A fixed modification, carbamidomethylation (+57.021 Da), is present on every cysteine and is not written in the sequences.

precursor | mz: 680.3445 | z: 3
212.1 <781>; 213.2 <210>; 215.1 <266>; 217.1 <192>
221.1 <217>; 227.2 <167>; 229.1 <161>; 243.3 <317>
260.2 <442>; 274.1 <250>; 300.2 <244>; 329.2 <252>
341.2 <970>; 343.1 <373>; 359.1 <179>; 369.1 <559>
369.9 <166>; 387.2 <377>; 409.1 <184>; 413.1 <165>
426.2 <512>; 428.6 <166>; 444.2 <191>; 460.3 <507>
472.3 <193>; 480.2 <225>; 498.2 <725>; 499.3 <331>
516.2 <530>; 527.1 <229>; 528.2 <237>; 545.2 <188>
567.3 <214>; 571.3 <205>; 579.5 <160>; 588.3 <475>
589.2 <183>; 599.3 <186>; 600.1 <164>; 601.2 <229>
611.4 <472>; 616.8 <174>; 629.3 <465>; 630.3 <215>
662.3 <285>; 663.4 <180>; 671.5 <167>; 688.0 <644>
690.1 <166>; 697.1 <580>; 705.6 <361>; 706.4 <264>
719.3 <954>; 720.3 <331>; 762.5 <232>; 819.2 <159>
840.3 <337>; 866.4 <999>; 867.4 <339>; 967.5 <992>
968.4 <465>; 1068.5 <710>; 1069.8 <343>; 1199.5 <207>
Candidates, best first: {"ESGLEIPNMTTFMQSLIK": "99%"}
Mods: none | Chemical formula: C89H147N21O29S2 | Theoretical neutral mass: 2038.0115 Da | Share of listed intensity explained: 52% | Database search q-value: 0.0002 | Protein: Repressor Rok (rok, O34857) | Position in protein: 147-164 | Protein's organism: Bacillus subtilis
Identified fragments:
260.2 → y2 +IK
460.3 → y4 +SL
588.3 → y5 +Q
719.3 → y6 +M
866.4 → y7 +F
967.5 → y8 +T
1068.5 → y9 +T
1199.5 → y10 +M
705.6 → y12^2+ +PN
762.5 → y13^2+ +I
217.1 → b2 +ES
274.1 → b3 +G
387.2 → b4 +L
516.2 → b5 +E
629.3 → b6 +I
840.3 → b8 +PN
571.3 → y5-NH3
369.1 → b4-H2O
498.2 → b5-H2O
359.1 → a4
499.3 → b5-H2O isotope
589.2 → y5 isotope
630.3 → b6 isotope
720.3 → y6 isotope
867.4 → y7 isotope
968.4 → y8 isotope

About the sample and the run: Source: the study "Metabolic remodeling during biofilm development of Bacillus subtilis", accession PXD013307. The biological source of the sample is Bacillus subtilis subsp. subtilis NCIB 3610 = ATCC 6051 = DSM 10. Sample details: strain: NCIB 3610; material: pellicle biofilm cells; time: 28 h. Proteolytic enzyme: trypsin. Fragmented using HCD. MS2 resolution: low (0.5 m/z tolerance).